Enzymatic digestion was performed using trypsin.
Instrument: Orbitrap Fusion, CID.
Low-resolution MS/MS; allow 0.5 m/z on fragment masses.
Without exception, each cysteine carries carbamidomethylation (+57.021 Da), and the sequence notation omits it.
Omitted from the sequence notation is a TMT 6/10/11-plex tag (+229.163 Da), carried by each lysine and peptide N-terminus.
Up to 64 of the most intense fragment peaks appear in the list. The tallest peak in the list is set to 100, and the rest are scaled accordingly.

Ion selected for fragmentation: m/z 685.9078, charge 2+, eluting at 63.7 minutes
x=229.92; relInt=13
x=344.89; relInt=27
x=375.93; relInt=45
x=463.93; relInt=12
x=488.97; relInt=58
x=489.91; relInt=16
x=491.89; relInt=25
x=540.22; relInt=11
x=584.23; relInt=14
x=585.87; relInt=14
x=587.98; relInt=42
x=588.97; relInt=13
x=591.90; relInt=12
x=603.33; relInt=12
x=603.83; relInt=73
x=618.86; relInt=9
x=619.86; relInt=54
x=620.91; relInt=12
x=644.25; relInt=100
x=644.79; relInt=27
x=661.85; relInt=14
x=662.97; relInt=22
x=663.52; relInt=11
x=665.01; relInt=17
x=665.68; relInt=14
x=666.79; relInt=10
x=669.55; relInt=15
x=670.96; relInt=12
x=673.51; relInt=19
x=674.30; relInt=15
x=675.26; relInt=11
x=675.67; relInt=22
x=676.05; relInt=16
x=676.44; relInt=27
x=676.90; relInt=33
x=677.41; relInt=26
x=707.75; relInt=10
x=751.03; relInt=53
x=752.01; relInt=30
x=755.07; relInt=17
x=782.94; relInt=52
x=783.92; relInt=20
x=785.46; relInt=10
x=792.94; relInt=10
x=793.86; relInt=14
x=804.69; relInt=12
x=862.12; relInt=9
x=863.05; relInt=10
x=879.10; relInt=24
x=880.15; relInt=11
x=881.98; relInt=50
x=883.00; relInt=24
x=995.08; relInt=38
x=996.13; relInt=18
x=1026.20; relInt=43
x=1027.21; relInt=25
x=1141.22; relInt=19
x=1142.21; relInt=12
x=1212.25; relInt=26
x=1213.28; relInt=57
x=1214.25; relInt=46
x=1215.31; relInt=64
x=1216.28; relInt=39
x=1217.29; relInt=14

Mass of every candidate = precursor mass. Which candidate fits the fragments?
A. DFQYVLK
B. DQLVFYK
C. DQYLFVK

DFQYVLK, listed as A.

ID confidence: 98%
Peaks accounted for:
- 344.89: b1
- 375.93: y1
- 463.93: a2
- 488.97: y2
- 489.91: y2+i
- 491.89: b2
- 587.98: y3
- 588.97: y3+i
- 591.90: a3
- 619.86: b3
- 620.91: b3+i
- 676.90: parent-H2O^2
- 751.03: y4
- 752.01: y4+i
- 782.94: b4
- 783.92: b4+i
- 862.12: y5-NH3
- 879.10: y5
- 880.15: y5+i
- 881.98: b5
- 883.00: b5+i
- 995.08: b6
- 996.13: b6+i
- 1026.20: y6
- 1027.21: y6+i